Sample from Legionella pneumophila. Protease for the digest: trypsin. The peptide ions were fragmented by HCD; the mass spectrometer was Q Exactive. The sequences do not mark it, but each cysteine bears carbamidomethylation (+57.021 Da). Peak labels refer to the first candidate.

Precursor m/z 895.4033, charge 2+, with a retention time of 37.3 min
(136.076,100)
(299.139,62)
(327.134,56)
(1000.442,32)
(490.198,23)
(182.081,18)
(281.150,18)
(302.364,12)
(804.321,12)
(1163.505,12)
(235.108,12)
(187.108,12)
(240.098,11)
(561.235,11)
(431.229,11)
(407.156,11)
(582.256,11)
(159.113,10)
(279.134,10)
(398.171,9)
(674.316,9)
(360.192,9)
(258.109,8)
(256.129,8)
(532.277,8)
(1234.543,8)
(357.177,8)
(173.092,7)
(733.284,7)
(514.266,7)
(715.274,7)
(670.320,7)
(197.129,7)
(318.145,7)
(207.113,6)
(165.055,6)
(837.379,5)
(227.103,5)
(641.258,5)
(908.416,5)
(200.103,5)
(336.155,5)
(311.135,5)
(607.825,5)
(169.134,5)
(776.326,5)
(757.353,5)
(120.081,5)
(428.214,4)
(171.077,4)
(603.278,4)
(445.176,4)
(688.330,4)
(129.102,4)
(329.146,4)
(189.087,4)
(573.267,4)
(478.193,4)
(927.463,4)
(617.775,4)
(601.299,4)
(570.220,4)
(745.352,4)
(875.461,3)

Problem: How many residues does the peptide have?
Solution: 16 residues long.

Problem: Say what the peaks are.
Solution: 182.081 (y1 +Y); 281.150 (y2 +V); 327.134 (b2 +YY); 490.198 (b3 +Y); 561.235 (b4 +A); 733.284 (b6 +GD); 804.321 (b7 +A); 1000.442 (b9 +PV); 1163.505 (b10 +Y); 1234.543 (b11 +A); 715.274 (b6-H2O); 299.139 (a2); 776.326 (a7); 159.113 (int SV-CO); 169.134 (int PV-CO); 171.077 (int TS-H2O); 173.092 (int AT); 187.108 (int SV); 189.087 (int TS); 197.129 (int PV); 207.113 (int YA-CO); 235.108 (int YA); 318.145 (int YAT-H2O); 336.155 (int YAT); 360.192 (int PVY); 398.171 (int YYA); 407.156 (int YAGD); 431.229 (int APVY); 532.277 (int PVYAT); 136.076 (imm. Y)

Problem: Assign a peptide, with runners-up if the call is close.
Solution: YYYAGDAPVYATSSVY
Certainty: 99%

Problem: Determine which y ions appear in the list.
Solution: y1 and y2.

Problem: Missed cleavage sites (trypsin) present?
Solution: None present.

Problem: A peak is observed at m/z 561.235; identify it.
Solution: m/z 561.235 is labelled b4, which refers to the first 4 residues (YYYA), charge 1+.